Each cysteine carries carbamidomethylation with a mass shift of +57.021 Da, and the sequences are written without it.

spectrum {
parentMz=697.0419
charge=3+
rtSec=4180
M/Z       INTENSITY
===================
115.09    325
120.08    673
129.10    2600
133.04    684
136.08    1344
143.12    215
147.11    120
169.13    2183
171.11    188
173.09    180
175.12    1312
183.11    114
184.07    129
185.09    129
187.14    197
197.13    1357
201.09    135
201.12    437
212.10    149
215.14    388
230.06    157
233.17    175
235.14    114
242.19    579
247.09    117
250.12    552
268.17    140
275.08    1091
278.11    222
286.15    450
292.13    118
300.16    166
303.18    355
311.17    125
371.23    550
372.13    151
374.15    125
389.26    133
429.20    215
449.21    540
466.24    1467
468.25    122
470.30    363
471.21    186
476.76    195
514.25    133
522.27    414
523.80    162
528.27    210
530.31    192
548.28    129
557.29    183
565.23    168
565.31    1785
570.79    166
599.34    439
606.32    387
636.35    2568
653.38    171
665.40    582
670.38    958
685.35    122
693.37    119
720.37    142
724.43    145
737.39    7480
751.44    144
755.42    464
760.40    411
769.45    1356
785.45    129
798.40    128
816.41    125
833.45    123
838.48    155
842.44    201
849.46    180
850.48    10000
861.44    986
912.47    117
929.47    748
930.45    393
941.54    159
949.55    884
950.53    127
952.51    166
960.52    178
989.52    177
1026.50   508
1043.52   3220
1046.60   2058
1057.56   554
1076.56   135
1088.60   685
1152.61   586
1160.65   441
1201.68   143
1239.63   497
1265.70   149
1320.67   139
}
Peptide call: LKEVEAVCNPVITAVYQR
Confidence: 98%
Modifications: only the fixed ones
Chemical formula: C92H153N25O28S
Calculated mass: 2088.1038 Da
Precursor error: +0.1 ppm
Share of listed intensity explained: 77%
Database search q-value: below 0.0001
Taxon: Solanum lycopersicum
Peak assignments:
* 133.04 = immonium C(cam)
* 136.08 = immonium Y
* 143.12 = int AV-CO
* 169.13 = int PV-CO
* 171.11 = int AV
* 173.09 = int TA
* 175.12 = y1
* 187.14 = int IT-CO
* 197.13 = int PV
* 201.09 = int EA
* 212.10 = int NP
* 215.14 = int IT
* 242.19 = b2
* 247.09 = int CN-CO
* 275.08 = int CN
* 286.15 = y2-NH3
* 292.13 = int YQ
* 300.16 = int VEA
* 303.18 = y2
* 311.17 = int NPV
* 371.23 = b3
* 372.13 = int CNP
* 374.15 = int VCN
* 429.20 = int EVEA
* 449.21 = y3-NH3
* 466.24 = y3
* 470.30 = b4
* 471.21 = int VCNP
* 522.27 = b9²⁺
* 523.80 = y9²⁺
* 548.28 = y4-NH3
* 565.31 = y4
* 570.79 = b10²⁺
* 599.34 = b5
* 636.35 = y5
* 670.38 = b6
* 720.37 = y6-NH3
* 737.39 = y6
* 751.44 = b7-H2O
* 769.45 = b7
* 833.45 = y7-NH3
* 850.48 = y7
* 929.47 = b8
* 949.55 = y8
* 1026.50 = b9-NH3
* 1043.52 = b9
* 1046.60 = y9
* 1160.65 = y10
* 1239.63 = b11
* 1320.67 = y11

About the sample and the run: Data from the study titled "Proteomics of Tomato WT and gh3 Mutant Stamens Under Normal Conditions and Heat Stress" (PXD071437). The sample was sourced from Solanum lycopersicum. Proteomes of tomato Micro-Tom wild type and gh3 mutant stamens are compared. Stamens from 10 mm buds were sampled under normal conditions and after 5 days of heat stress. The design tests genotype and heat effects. Stamens ground, lysed in SDT buffer, FASP tryptic digestion, nano-UPLC coupled to Q Exactive Plus orbitrap mass spectrometer. Recorded for this sample: strain: Micro-Tom; material: stamens from 10 mm floral buds. Digested with trypsin.